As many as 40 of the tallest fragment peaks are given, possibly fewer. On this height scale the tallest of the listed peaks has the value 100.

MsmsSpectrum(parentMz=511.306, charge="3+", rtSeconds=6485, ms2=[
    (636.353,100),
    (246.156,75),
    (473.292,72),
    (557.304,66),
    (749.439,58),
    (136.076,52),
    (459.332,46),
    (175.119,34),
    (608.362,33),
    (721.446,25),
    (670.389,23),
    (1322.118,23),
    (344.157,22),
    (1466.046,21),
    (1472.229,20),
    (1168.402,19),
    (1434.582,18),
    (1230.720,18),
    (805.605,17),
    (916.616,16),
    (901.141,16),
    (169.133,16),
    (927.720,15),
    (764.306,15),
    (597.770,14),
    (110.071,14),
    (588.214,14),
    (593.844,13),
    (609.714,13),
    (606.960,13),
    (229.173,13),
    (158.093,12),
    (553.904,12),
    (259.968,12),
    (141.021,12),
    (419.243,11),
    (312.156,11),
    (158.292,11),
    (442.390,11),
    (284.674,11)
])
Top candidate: K[+229.1629]DYIILPVDAR [very likely, 95%]
Monoisotopic mass: 1530.8973 Da | Matched intensity: 57% | Taxon: Mytilus galloprovincialis | Order not shown by the fragments: K1-D2, P7-D9
Annotation:
y1 175.12
y2 246.16
y5 557.30
y6 670.39
b2 473.29
b3 636.35
b4 749.44
y1-NH3 158.09
y3-NH3 344.16
a3 608.36
a4 721.45
internal-PVD 312.16
imm Y 136.08

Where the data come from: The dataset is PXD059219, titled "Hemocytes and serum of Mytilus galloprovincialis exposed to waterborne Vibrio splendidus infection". Species of origin: Mytilus galloprovincialis. The sample was digested using trypsin. Instrument for these spectra: LTQ Orbitrap Elite.